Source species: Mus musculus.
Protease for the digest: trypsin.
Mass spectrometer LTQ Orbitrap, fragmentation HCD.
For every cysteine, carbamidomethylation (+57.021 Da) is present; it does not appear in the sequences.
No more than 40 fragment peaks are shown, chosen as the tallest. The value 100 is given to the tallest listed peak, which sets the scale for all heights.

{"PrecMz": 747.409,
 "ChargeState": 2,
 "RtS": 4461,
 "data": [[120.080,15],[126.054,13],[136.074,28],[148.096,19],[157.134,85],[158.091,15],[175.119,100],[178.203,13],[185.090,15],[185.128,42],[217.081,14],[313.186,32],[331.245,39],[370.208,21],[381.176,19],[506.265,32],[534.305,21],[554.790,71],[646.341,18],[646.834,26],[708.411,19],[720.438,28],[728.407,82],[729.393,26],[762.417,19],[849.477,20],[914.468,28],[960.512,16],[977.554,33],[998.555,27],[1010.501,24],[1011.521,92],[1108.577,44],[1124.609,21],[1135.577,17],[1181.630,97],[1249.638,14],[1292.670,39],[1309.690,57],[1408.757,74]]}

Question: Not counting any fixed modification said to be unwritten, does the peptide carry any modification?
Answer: Yes, record dimethylation on the N-terminus and dimethylation on K11.

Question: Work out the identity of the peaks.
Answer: 120.080 is immonium F; 157.134 is a2; 158.091 is y1-NH3; 175.119 is y1; 185.128 is b2; 313.186 is b3; 331.245 is y2; 370.208 is b4; 646.341 is y10-H2O++; 646.834 is y10-NH3++; 720.438 is y5; 849.477 is y6; 960.512 is y7-NH3; 1124.609 is y8; 1181.630 is y9; 1292.670 is y10-NH3; 1309.690 is y10; 1408.757 is y11

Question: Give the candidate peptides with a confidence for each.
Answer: [+28.0313]-GVQGFQEFLEK[+28.0313]R [0.90]